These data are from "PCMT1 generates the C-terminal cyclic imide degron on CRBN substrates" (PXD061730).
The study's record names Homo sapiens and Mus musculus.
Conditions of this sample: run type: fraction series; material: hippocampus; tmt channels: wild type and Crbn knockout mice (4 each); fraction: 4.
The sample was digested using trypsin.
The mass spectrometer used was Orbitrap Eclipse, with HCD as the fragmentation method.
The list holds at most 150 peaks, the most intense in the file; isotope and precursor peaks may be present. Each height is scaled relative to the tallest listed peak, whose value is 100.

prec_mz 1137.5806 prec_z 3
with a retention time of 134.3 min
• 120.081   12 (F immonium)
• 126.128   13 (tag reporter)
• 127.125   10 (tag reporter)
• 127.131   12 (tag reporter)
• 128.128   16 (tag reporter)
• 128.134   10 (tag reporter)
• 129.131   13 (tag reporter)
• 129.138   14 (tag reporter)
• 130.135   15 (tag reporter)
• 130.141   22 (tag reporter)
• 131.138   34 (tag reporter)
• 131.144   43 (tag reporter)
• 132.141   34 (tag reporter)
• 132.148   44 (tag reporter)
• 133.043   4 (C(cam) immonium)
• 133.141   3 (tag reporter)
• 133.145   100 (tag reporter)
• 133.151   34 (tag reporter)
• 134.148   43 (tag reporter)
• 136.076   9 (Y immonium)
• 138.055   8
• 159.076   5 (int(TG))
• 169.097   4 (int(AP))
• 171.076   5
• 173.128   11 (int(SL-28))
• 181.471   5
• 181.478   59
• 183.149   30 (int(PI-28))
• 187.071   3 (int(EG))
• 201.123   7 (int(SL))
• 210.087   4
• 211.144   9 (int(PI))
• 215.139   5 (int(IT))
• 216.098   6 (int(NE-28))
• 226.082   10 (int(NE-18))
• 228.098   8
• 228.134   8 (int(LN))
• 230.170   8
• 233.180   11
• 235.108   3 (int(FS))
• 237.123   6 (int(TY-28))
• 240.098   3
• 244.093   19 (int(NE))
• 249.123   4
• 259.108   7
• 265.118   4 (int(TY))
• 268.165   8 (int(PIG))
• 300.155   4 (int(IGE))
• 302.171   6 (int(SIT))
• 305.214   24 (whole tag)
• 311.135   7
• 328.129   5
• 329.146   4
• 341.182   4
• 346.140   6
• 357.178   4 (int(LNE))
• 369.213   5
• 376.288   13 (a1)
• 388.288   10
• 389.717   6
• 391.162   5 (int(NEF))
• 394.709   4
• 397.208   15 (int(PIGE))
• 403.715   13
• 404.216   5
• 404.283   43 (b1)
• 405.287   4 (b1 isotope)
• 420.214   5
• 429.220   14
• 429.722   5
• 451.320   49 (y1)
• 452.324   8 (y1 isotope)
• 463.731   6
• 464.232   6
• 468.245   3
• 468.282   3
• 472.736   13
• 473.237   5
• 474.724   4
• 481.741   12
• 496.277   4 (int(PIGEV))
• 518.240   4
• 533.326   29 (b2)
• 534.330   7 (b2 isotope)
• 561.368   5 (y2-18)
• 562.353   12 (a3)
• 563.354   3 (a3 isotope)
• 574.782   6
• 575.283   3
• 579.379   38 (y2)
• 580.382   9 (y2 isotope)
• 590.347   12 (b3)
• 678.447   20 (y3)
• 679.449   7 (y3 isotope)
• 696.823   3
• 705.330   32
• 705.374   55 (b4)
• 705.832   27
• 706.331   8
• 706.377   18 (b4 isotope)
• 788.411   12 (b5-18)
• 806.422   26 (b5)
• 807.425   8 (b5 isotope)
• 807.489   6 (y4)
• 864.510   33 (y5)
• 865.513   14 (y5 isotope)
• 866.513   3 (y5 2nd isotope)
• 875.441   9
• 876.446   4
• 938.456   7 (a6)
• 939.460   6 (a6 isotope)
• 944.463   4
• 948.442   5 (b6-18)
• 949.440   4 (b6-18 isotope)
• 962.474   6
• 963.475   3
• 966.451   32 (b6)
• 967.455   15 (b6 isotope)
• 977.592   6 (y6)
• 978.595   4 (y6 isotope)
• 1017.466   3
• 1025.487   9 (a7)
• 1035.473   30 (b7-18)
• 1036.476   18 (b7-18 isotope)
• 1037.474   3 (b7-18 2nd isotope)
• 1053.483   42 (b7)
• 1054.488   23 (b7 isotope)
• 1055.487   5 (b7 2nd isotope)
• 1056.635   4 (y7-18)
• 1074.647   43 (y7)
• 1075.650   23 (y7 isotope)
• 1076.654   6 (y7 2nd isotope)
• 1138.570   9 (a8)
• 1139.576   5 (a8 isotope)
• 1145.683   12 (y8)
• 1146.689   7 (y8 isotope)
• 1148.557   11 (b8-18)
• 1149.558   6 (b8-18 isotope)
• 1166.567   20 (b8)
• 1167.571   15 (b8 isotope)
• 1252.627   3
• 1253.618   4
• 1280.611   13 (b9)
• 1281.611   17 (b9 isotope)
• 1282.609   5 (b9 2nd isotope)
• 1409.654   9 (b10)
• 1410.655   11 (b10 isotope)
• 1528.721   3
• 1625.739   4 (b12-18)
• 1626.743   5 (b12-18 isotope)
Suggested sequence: (tmtpro)-VEGDTC(cam)SLNEFSITGSTYAPIGEVQK(tmtpro) (prob. 99%)
Modifications: a TMTpro tag on the N-terminus, carbamidomethylation on C6 and a TMTpro tag on K26
Error: -0.3 ppm
Share of listed intensity explained: 80%
Cleavages seen: 18 of 25
Measured neutral mass: 3409.720 Da